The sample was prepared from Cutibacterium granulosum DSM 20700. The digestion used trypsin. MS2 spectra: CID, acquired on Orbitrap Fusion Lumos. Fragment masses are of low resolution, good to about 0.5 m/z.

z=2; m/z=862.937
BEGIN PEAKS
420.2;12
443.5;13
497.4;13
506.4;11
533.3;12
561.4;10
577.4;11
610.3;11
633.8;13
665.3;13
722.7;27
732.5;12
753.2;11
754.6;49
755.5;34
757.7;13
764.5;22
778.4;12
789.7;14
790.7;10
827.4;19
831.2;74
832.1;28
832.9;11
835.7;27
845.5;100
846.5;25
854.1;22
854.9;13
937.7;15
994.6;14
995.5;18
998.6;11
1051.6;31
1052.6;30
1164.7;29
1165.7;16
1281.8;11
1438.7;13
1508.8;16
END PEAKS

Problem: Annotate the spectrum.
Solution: {"y4": 420.2, "y5": 533.3, "y9": 937.7, "y10": 994.6, "y11": 1051.6, "y12": 1164.7, "b5": 561.4, "b10": 998.6, "y15(2+) or b15(2+)": 754.6, "prec-18(2+)": 854.1, "y12 13C": 1165.7}

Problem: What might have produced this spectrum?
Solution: {"GC(+57.02)PM(+15.99)VLGGPLGHIMAAK": "very high"}

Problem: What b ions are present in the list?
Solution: b5 and b10.

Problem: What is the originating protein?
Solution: Serine hydroxymethyltransferase (glyA, U1FBK2), residues 307 to 323.

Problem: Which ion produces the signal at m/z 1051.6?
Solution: The ion y11 accounts for m/z 1051.6: the last 11 residues (GGPLGHIMAAK), charge 1+.

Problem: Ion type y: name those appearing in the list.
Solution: y4, y5, y9, y10, y11 and y12.